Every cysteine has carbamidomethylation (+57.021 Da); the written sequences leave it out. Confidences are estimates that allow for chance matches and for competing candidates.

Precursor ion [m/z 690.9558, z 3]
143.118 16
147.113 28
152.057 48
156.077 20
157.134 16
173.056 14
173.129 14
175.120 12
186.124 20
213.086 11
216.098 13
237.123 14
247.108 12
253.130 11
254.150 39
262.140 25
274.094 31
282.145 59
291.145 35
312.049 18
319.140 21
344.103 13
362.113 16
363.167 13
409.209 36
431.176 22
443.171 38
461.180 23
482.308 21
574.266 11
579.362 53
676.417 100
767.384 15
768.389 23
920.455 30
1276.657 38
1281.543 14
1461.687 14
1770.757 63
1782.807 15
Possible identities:
  GDQPGASGDNDDDEPPPLPR with a sodium ion in place of a proton (+21.982 Da); the site is not settled (prob. 40%)
  anything else (prob. 60%)
Precursor neutral mass: 2069.846 Da
Fragment ions:
b2	173.06
y1	175.12
int. GAS	216.10
y4	482.31
y5	579.36
y6	676.42
y17	1770.76

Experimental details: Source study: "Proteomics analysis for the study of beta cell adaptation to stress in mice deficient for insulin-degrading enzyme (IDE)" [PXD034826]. Species sampled: Mus musculus. Conditions of this sample: strain: NOD; material: pancreatic islets. Digestion of the proteins employed trypsin. Data were collected on timsTOF. Charge deconvolution was applied to those fragments whose charge was readable.